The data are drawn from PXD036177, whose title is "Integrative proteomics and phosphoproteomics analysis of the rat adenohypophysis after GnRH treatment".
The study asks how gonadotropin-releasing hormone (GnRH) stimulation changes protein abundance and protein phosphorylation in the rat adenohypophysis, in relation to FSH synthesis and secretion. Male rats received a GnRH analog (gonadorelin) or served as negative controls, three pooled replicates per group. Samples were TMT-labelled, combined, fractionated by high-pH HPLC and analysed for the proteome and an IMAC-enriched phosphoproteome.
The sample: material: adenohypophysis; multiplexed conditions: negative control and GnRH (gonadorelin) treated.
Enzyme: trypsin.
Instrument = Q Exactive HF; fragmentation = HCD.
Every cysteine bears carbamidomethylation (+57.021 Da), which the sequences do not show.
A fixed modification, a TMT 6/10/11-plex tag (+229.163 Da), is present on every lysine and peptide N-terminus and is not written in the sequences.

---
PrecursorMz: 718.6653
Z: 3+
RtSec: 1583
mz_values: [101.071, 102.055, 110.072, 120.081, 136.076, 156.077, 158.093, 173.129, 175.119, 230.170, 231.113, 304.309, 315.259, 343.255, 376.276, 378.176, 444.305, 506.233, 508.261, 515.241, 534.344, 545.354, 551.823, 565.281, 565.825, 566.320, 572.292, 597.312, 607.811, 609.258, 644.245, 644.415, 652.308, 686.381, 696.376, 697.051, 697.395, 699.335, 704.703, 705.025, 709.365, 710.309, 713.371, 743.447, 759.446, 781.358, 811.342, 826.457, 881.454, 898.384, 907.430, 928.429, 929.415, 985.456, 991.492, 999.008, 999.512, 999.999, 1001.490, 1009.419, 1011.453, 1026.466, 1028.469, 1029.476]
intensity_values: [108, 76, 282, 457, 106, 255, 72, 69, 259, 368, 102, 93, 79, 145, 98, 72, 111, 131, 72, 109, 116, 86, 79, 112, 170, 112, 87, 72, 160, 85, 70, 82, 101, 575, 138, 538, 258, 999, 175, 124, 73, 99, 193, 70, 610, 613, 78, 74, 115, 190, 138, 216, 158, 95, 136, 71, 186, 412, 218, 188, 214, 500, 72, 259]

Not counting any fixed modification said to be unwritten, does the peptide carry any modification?
The answer is no.

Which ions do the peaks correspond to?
{"156.077": "y(1) +H", "609.258": "y(5)", "710.309": "y(6) +T", "811.342": "y(7) +T", "898.384": "y(8) +S", "565.281": "b(3) +YGD", "652.308": "b(4) +S", "781.358": "b(5) +E", "928.429": "b(6) +F", "1029.476": "b(7) +T", "1009.419": "y(9)-NH3", "1011.453": "b(7)-H2O", "101.071": "imm(Q)", "102.055": "imm(E)", "110.072": "imm(H)", "120.081": "imm(F)", "136.076": "imm(Y)", "230.170": "intact tag"}

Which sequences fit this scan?
  YGDSEFTVQSTTGHCVH: confident

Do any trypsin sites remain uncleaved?
There are none.

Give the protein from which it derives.
Heterogeneous nuclear ribonucleoprotein F (Hnrnpf, Q794E4), residues 276 to 292.

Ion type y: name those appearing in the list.
y1, y5, y6, y7 and y8.